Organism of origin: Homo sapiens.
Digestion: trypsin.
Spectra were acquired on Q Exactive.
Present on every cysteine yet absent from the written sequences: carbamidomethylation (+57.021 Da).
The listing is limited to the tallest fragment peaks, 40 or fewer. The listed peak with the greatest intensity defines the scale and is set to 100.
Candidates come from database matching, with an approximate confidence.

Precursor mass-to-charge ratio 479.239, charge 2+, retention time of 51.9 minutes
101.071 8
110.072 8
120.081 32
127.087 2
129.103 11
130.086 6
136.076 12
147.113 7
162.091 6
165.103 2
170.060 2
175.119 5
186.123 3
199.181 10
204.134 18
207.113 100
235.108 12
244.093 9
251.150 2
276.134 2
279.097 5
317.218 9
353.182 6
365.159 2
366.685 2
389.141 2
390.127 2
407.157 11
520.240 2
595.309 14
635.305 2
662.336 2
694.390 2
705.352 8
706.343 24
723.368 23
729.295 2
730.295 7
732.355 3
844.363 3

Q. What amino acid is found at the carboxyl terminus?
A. Residue: lysine (K).

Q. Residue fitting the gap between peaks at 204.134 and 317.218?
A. The peaks are 113.084 apart, matching leucine or isoleucine (L/I) with residue mass 113.084.

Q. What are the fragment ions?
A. 147.113 -> y1; 204.134 -> y2; 317.218 -> y3; 595.309 -> y5; 723.368 -> y6; 235.108 -> b2; 129.103 -> y1-H2O; 130.086 -> y1-NH3; 186.123 -> y2-H2O; 705.352 -> y6-H2O; 706.343 -> y6-NH3; 353.182 -> y6-H2O^2; 207.113 -> a2; 244.093 -> internal QD; 276.134 -> internal FQ; 279.097 -> internal DY; 407.157 -> internal QDY; 520.240 -> internal QDYL; 101.071 -> imm(Q); 120.081 -> imm(F); 136.076 -> imm(Y)

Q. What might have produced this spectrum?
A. SFQDYLGK (prob. 0.99)

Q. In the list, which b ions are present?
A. b2.

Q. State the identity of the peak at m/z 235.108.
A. The peak at m/z 235.108 is the ion b2, which here means the first 2 residues (SF), charge 1+.